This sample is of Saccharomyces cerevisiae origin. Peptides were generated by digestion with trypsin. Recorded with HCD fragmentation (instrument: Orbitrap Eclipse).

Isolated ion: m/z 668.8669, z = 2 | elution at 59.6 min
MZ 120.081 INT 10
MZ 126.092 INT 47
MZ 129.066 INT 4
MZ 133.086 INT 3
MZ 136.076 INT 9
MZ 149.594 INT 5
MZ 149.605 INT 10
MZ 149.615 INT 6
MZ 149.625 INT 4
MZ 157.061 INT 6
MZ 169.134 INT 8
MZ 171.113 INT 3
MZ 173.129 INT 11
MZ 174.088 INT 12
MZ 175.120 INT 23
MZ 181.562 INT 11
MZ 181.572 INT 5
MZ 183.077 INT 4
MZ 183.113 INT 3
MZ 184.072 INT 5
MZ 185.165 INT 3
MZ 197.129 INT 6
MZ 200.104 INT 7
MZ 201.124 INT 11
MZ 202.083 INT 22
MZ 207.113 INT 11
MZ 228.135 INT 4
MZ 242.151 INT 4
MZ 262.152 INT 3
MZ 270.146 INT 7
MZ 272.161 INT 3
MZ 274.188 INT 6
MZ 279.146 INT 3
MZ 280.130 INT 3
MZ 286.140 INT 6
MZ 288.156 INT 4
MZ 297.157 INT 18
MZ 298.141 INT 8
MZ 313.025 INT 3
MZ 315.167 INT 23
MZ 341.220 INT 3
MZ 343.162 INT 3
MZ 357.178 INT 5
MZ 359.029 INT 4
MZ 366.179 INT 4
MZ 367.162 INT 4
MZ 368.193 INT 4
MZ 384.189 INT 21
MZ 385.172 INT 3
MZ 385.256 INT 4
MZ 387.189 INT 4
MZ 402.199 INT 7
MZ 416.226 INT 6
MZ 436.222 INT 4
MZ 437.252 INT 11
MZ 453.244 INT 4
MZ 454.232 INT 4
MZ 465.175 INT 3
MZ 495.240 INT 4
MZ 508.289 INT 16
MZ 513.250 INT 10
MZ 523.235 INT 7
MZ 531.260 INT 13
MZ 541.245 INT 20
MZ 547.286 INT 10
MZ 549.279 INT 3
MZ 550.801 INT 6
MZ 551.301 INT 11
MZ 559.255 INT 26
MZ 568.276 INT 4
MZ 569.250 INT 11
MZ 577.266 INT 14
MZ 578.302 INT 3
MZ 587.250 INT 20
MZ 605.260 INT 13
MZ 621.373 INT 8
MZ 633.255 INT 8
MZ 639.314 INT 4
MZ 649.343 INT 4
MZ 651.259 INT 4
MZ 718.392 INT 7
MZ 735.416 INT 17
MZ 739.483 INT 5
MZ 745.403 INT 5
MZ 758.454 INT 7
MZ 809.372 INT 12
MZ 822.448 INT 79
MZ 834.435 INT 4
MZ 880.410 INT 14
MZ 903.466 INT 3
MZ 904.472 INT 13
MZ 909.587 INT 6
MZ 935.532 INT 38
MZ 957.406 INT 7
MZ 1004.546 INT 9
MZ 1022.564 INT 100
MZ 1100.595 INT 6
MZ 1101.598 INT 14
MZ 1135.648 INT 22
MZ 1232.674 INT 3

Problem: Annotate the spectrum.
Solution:
175.120 → y1
274.188 → y2
437.252 → y3
508.289 → y4
621.373 → y5
735.416 → y6
822.448 → y7
935.532 → y8
1022.564 → y9
1135.648 → y10
202.083 → b2
315.167 → b3
402.199 → b4
718.392 → y6-NH3
1004.546 → y9-H2O
184.072 → b2-H2O
297.157 → b3-H2O
298.141 → b3-NH3
384.189 → b4-H2O
385.172 → b4-NH3
174.088 → a2
173.129 → SL-CO internal
183.113 → SL-H2O internal
201.124 → SL internal
228.135 → NL internal
270.146 → SLS-H2O internal
288.156 → SLS internal
136.076 → Imm-Y

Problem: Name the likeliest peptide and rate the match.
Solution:
1) NSLSISNLAYVR (prob. 0.99)

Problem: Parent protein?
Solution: Exocyst complex component SEC10 (SEC10, Q06245), residues 370 to 381.

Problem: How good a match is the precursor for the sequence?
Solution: The theoretical value, m/z 668.8646, yields a relative error of +3.4 ppm.

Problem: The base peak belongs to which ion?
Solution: m/z 1022.564 is identified as y9, representing the last 9 residues (SISNLAYVR), charge 1+.